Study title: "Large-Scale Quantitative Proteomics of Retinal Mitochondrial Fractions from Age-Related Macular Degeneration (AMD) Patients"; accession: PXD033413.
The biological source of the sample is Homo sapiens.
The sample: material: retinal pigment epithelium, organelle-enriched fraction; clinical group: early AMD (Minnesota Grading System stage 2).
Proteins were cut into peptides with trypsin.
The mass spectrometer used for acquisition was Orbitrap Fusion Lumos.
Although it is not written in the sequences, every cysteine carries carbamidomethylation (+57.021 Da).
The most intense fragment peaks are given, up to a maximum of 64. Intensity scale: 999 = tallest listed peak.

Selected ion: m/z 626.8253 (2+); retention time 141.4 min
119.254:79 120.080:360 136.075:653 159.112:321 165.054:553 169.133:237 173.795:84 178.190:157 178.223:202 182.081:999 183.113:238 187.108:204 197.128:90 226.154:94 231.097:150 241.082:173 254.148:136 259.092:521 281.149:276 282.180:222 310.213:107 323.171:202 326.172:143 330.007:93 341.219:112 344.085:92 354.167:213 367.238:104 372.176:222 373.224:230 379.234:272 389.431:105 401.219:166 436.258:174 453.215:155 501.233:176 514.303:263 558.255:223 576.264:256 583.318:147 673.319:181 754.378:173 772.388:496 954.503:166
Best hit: EEIFGPVLSVY
Match probability: 99%
Theoretical neutral mass: 1251.6387 Da | Precursor error: -2.1 ppm | Matched intensity: 62% | Bonds covered: 7 of 10 | Termini: one end was not made by the enzyme
Annotated peaks:
m/z 120.080: imm(F)
m/z 136.075: imm(Y)
m/z 159.112: int. SV-28
m/z 169.133: int. PV-28
m/z 182.081: y1
m/z 187.108: int. SV
m/z 197.128: int. PV
m/z 231.097: a2
m/z 241.082: b2-18
m/z 254.148: int. GPV
m/z 259.092: b2
m/z 281.149: y2
m/z 310.213: int. PVL
m/z 354.167: b3-18
m/z 372.176: b3
m/z 401.219: int. FGPV
m/z 501.233: b4-18
m/z 558.255: b5-18
m/z 576.264: b5
m/z 673.319: b6
m/z 754.378: b7-18
m/z 772.388: b7